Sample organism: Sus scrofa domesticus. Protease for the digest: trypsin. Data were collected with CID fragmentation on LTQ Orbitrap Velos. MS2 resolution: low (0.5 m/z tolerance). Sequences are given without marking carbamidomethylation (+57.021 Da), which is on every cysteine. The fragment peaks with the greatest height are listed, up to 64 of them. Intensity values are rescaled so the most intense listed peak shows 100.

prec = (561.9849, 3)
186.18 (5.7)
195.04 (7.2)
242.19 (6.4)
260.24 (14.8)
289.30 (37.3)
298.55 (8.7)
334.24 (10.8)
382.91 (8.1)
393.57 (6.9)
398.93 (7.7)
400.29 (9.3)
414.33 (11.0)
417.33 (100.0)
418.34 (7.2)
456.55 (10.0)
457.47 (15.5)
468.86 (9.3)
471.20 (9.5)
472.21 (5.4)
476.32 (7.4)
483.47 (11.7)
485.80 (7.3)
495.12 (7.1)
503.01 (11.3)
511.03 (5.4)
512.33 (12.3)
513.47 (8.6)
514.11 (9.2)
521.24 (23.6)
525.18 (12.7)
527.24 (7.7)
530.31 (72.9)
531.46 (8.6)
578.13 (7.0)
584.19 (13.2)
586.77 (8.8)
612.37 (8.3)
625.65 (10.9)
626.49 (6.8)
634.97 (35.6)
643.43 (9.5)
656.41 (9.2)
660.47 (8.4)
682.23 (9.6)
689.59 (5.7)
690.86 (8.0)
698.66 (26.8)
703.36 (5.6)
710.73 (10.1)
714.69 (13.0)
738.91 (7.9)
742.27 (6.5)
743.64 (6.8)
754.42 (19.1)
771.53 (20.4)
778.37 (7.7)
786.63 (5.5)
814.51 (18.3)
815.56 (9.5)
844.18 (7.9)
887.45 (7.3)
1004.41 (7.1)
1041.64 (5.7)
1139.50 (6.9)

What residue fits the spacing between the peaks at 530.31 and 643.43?
The difference is 113.12, which corresponds to leucine or isoleucine (L/I), residue mass 113.08.

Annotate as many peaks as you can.
417.33  y3
530.31  y4
289.30  y2
698.66  b14++
521.24  b11++
771.53  y7
754.42  y7-NH3
814.51  b8
457.47  b9++
512.33  b11-H2O++ or y4-H2O
625.65  b13-H2O++
815.56  b8 iso1
643.43  y5
400.29  y3-NH3
656.41  b6
531.46  y4 iso1
778.37  y15++
398.93  b8-H2O++
485.80  b10++
418.34  y3 iso1
578.13  b12++
1041.64  b11
689.59  b14-H2O++

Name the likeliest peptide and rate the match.
KEPTVTSAVGALLQNR
Estimated confidence: 99%

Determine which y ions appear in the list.
y2, y3, y4, y5, y7 and y15.